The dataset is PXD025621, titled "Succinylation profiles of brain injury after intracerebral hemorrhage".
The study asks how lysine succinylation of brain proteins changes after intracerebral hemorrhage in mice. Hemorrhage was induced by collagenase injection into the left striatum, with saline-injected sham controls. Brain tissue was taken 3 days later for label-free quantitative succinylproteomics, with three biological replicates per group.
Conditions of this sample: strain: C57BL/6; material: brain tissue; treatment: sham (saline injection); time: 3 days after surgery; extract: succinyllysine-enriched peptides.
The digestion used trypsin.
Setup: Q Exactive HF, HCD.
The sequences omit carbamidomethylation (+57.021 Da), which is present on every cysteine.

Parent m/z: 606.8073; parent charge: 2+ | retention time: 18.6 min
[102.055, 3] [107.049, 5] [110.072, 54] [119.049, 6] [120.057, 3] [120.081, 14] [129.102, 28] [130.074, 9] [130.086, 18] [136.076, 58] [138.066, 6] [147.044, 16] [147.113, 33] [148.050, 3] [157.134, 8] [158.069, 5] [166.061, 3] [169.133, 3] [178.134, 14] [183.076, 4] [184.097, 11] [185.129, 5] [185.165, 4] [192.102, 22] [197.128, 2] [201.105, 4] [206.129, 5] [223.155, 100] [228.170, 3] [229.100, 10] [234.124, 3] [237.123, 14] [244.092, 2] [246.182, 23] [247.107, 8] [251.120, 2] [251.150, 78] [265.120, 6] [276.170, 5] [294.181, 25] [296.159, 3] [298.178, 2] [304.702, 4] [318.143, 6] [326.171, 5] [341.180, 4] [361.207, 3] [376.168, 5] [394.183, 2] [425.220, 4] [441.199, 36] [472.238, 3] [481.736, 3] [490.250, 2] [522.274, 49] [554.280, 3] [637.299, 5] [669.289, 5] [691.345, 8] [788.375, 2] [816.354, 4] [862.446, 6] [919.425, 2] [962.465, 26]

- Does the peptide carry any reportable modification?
  Yes. To report: succinylation on K4.

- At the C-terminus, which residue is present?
  Lysine, i.e. K.

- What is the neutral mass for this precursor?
  Computed: 1211.600 Da. Method: (m/z − 1.00728) × 2.

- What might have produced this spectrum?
  HLPK[Succinyl]DPMFK
Assignment confidence: 0.99

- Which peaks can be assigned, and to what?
  110.07 is immonium H, 120.08 is immonium F, 129.10 is y1-H2O, 130.09 is y1-NH3, 147.11 is y1, 201.11 is PM-CO internal, 223.16 is a2, 229.10 is PM internal, 251.15 is b2, 276.17 is y2-H2O, 294.18 is y2, 298.18 is PK[Succinyl]-CO internal, 326.17 is PK[Succinyl] internal, 376.17 is PMF internal, 425.22 is y3, 441.20 is PK[Succinyl]D internal, 481.74 is y7^2+, 522.27 is y4, 554.28 is LPK[Succinyl]D internal, 637.30 is y5, 669.29 is PK[Succinyl]DPM internal, 691.35 is b5, 816.35 is PK[Succinyl]DPMF internal, 919.43 is b7, 962.47 is y7

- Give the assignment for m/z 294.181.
  For m/z 294.181, the assignment is y2: the last 2 residues (FK), charge 1+.

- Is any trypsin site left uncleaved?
  There are none.

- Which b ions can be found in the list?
  b2, b5 and b7.

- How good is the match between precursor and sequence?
  The theoretical value, m/z 606.8077, yields a relative error of -0.7 ppm.